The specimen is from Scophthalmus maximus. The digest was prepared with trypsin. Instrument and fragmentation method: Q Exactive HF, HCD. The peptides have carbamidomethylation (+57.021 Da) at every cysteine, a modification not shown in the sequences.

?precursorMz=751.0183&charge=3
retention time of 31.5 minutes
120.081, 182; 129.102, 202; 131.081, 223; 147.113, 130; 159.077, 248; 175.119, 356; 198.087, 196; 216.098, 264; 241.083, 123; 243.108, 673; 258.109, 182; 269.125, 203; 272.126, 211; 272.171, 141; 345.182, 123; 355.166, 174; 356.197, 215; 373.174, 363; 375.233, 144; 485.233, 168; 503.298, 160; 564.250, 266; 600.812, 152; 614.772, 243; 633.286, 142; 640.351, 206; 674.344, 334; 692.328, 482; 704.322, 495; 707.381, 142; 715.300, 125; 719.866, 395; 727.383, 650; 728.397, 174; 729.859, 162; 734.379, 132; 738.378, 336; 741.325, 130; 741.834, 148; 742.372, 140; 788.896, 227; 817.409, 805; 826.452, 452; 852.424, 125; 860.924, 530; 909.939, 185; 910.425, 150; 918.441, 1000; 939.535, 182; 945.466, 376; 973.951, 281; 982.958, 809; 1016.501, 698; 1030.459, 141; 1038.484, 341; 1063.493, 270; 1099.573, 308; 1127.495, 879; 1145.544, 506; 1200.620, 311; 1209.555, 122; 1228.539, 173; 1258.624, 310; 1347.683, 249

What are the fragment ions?
175.119 is y1+ +R, 375.233 is y3+ +SL, 503.298 is y4+ +Q, 640.351 is y5+ +H, 727.383 is y6+ +S, 826.452 is y7+ +V, 939.535 is y8+ +I, 1099.573 is y9+ +C, 1200.620 is y10+ +T, 600.812 is y10++, 1347.683 is y11+ +F, 674.344 is y11++, 738.378 is y12++ +Q, 788.896 is y13++ +T, 817.409 is y14++ +G, 860.924 is y15++ +S, 918.441 is y16++ +D, 982.958 is y17++ +E, 159.077 is b2+ +AS, 729.859 is y12-NH3++, 973.951 is y17-H2O++, 1038.484 is y18-NH3++, 269.125 is b3-H2O+, 1030.459 is b19-NH3++, 131.081 is a2+, 198.087 is int SQ-H2O, 216.098 is int SQ, 258.109 is int QE, 120.081 is imm. F

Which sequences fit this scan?
- ASQEDSGTQFTCIVSHQSLR (prob. 0.99)

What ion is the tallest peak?
The signal at m/z 918.441 is annotated y16++: the last 16 residues (DSGTQFTCIVSHQSLR), charge 2+.

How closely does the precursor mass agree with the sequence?
Calculated m/z 751.0184 implies an error of -0.2 ppm.

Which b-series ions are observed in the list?
b2.